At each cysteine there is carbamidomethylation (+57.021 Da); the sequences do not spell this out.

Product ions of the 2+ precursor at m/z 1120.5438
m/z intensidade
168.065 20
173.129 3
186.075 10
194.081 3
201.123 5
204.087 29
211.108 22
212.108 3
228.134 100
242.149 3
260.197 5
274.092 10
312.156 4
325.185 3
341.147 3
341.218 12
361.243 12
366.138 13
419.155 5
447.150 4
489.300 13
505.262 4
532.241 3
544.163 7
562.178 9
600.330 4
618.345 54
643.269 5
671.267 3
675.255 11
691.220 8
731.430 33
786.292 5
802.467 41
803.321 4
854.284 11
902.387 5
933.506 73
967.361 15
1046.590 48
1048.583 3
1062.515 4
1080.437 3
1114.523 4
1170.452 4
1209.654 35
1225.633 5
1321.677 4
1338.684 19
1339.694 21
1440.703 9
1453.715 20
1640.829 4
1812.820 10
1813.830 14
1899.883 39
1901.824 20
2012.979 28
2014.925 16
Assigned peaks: y2 260.197, y3 361.243, y4 489.300, y5 618.345, y6 731.430, y7 802.467, y8 933.506, y9 1046.590, y10 1209.654, y11 1338.684, y12 1453.715, y15 1812.820, y16 1899.883, b2 228.134, b3 341.218, b8 902.387, y5-H2O 600.330, y11-NH3 1321.677, b2-NH3 211.108, internal LS-CO 173.129, internal LS 201.123, internal QL 242.149, internal SN[-17.0265]DF 447.150, y11 13C 1339.694, y15 13C 1813.830
Peptide matches:
- VQLSN[-17.0265]DFDEYIMAIEQTIK: 0.70

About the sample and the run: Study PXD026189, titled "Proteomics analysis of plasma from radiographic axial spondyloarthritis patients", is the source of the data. Sample origin: Homo sapiens. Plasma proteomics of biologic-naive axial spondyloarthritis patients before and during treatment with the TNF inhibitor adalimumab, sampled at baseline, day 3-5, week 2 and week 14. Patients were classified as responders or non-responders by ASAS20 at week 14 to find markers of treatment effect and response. Sample details: material: depleted plasma; treatment: adalimumab; clinical group: axial spondyloarthritis, non-responder. The digest was prepared with trypsin. The peptides were measured on Q Exactive HF.